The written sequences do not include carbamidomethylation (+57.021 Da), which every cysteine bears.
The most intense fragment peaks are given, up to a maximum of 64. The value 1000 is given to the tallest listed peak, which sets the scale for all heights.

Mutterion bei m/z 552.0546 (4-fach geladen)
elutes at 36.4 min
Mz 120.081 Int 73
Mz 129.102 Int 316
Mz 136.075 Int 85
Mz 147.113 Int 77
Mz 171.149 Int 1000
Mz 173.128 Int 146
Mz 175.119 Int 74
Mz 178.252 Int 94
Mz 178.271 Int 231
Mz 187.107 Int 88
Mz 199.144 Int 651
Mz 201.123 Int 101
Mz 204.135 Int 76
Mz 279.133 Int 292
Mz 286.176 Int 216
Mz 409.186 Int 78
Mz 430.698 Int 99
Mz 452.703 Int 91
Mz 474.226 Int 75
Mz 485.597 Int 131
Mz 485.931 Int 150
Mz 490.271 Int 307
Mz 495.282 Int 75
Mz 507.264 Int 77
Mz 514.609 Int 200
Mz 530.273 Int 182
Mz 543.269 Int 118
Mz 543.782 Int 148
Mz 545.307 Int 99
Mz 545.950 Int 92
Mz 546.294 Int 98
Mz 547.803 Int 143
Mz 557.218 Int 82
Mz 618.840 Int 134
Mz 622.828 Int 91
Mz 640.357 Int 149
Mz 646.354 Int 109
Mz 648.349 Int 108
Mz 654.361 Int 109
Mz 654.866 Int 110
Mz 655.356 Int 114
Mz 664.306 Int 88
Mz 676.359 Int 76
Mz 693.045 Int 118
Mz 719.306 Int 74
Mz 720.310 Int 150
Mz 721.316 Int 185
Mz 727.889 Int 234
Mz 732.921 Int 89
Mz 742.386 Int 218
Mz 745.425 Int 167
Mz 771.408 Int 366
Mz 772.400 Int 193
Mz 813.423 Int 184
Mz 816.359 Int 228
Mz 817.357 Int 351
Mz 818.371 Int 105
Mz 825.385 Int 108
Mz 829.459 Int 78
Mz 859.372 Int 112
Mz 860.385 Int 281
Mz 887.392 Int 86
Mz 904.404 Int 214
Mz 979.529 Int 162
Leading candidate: KSAVADKHELLSLASSNHLGK
P(correct): 0.90
PTMs: none | Elemental formula: C95H161N29O31 | Calculated mass: 2204.1913 Da | Precursor mass error: -0.9 ppm | Matched intensity: 16% | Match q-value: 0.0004 | Organism: Mus musculus | Precursor neutral mass: 2204.189 Da
Peaks accounted for:
Mz 120.081 Int 73 "?"
Mz 129.102 Int 316 "y1-H2O"
Mz 136.075 Int 85 "?"
Mz 147.113 Int 77 "y1"
Mz 171.149 Int 1000 "?"
Mz 173.128 Int 146 "?"
Mz 175.119 Int 74 "?"
Mz 178.252 Int 94 "?"
Mz 178.271 Int 231 "?"
Mz 187.107 Int 88 "y2-NH3"
Mz 199.144 Int 651 "?"
Mz 201.123 Int 101 "?"
Mz 204.135 Int 76 "y2"
Mz 279.133 Int 292 "?"
Mz 286.176 Int 216 "?"
Mz 409.186 Int 78 "?"
Mz 430.698 Int 99 "?"
Mz 452.703 Int 91 "?"
Mz 474.226 Int 75 "?"
Mz 485.597 Int 131 "?"
Mz 485.931 Int 150 "?"
Mz 490.271 Int 307 "?"
Mz 495.282 Int 75 "?"
Mz 507.264 Int 77 "?"
Mz 514.609 Int 200 "?"
Mz 530.273 Int 182 "?"
Mz 543.269 Int 118 "?"
Mz 543.782 Int 148 "?"
Mz 545.307 Int 99 "y15^3"
Mz 545.950 Int 92 "?"
Mz 546.294 Int 98 "?"
Mz 547.803 Int 143 "precursor-NH3^4"
Mz 557.218 Int 82 "?"
Mz 618.840 Int 134 "?"
Mz 622.828 Int 91 "?"
Mz 640.357 Int 149 "b12^2"
Mz 646.354 Int 109 "?"
Mz 648.349 Int 108 "?"
Mz 654.361 Int 109 "?"
Mz 654.866 Int 110 "?"
Mz 655.356 Int 114 "y6"
Mz 664.306 Int 88 "?"
Mz 676.359 Int 76 "y13-NH3^2"
Mz 693.045 Int 118 "y20^3"
Mz 719.306 Int 74 "?"
Mz 720.310 Int 150 "?"
Mz 721.316 Int 185 "?"
Mz 727.889 Int 234 "?"
Mz 732.921 Int 89 "?"
Mz 742.386 Int 218 "y7"
Mz 745.425 Int 167 "?"
Mz 771.408 Int 366 "?"
Mz 772.400 Int 193 "?"
Mz 813.423 Int 184 "y8"
Mz 816.359 Int 228 "?"
Mz 817.357 Int 351 "?"
Mz 818.371 Int 105 "?"
Mz 825.385 Int 108 "?"
Mz 829.459 Int 78 "?"
Mz 859.372 Int 112 "?"
Mz 860.385 Int 281 "?"
Mz 887.392 Int 86 "?"
Mz 904.404 Int 214 "?"
Mz 979.529 Int 162 "?"

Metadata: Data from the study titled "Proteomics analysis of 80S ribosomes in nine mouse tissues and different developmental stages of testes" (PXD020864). The sample material stems from Mus musculus. Proteolytic enzyme: trypsin. Acquisition: HCD on Orbitrap Fusion Lumos.